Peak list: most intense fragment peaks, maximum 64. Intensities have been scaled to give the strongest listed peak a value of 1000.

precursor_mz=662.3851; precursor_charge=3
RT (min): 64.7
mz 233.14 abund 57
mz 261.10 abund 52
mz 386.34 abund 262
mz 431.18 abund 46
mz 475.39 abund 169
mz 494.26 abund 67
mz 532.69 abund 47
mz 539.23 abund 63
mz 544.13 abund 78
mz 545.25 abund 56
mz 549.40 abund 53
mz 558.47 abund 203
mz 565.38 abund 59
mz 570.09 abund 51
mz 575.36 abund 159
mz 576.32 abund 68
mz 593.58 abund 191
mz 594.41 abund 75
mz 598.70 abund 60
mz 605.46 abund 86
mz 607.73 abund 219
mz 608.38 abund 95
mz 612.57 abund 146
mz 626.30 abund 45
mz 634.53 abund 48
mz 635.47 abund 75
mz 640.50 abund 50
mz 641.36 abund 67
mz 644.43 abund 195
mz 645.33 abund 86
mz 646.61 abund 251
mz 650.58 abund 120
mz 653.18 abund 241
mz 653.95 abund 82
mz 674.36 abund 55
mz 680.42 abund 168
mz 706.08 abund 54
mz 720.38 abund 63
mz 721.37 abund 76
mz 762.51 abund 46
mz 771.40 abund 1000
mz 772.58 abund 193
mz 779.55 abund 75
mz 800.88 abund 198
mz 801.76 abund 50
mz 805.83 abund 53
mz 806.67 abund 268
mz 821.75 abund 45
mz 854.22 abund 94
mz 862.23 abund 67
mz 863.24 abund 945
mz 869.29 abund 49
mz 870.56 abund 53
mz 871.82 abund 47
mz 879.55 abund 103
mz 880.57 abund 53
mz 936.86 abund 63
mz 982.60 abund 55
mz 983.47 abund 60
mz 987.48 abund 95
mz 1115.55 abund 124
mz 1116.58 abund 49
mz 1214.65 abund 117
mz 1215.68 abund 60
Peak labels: y5 at 575.36; y6 +V at 674.36; y7 +P at 771.40; y7^2 at 386.34; y8 +V at 870.56; y11^2 +PQK at 612.57; y13^2 +TD at 720.38; y15^2 +AT at 806.67; y16^2 +L at 863.24; b2 +FI at 261.10; b9 at 987.48; b9^2 at 494.26; b10 +K at 1115.55; b10^2 at 558.47; b11 +V at 1214.65; b13^2 +PV at 706.08; a2 at 233.14; y5 iso1 at 576.32; y7 iso1 at 772.58; b10 iso1 at 1116.58; b11 iso1 at 1215.68
Interpretation: FILATTDPQKVPVTVLSR
Probability correct: 0.99
Mods: none | Elemental formula: C91H153N23O26 | Precursor error: -1.1 ppm | Share of listed intensity explained: 51% | Cleavages seen: 9 of 17 | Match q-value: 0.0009 | Neutral mass: 1984.133 Da | Stretches of unproven order: F1-I2, A4-T5, T6-D7, P8-Q9, T14-R18

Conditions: Experimental condition: organism: groundwater microbial community; material: filtered groundwater biomass; setting: high-CO2 cold-water geyser groundwater; extract: SDS protein extract, in-gel tryptic digest. Proteins were cut into peptides with trypsin. Acquired on LTQ Orbitrap Elite with CID. MS2 resolution: low (0.5 m/z tolerance).